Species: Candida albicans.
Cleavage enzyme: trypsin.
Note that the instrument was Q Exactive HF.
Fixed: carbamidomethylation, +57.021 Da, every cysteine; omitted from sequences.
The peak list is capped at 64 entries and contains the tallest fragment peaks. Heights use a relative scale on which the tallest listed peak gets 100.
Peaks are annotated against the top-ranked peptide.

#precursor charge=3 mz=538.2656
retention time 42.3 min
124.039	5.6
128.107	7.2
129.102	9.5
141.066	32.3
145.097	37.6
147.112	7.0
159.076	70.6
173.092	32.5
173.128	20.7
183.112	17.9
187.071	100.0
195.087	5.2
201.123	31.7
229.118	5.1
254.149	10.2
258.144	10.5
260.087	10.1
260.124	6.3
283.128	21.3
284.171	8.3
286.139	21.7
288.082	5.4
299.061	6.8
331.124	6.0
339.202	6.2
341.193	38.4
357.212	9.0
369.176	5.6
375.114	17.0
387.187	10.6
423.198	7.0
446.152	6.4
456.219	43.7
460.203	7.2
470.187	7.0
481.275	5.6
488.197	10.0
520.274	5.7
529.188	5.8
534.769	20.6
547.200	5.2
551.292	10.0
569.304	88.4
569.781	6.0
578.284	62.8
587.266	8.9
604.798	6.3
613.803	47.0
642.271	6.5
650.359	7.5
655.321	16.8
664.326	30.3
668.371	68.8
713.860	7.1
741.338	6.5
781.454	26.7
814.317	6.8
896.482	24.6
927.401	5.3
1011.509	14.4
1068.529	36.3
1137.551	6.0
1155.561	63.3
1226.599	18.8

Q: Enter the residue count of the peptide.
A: Number of residues: 16.

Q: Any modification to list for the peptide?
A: None.

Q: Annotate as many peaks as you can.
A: 147.112: y1, 284.171: y2, 341.193: y3, 456.219: y4, 569.304: y5, 668.371: y6, 781.454: y7, 896.482: y8, 1011.509: y9, 1068.529: y10, 534.769: y10++, 1155.561: y11, 578.284: y11++, 1226.599: y12, 613.803: y12++, 664.326: y13++, 713.860: y14++, 187.071: b2, 286.139: b3, 387.187: b4, 129.102: y1-H2O, 551.292: y5-H2O, 650.359: y6-H2O, 1137.551: y11-H2O, 604.798: y12-H2O++, 655.321: y13-H2O++, 369.176: b4-H2O, 814.317: b9-H2O, 927.401: b10-H2O, 159.076: a2, 258.144: a3, 145.097: internal-TA-CO, 173.092: internal-TA, 173.128: internal-VT-CO, 183.112: internal-VT-H2O, 195.087: internal-GH, 201.123: internal-VT, 229.118: internal-EV, 260.087: internal-SGD, 260.124: internal-TAS, 288.082: internal-GDD, 331.124: internal-ASGD, 375.114: internal-SGDD, 423.198: internal-IDGH

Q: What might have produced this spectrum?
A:
  GEVTASGDDLVIDGHK: confident, 99%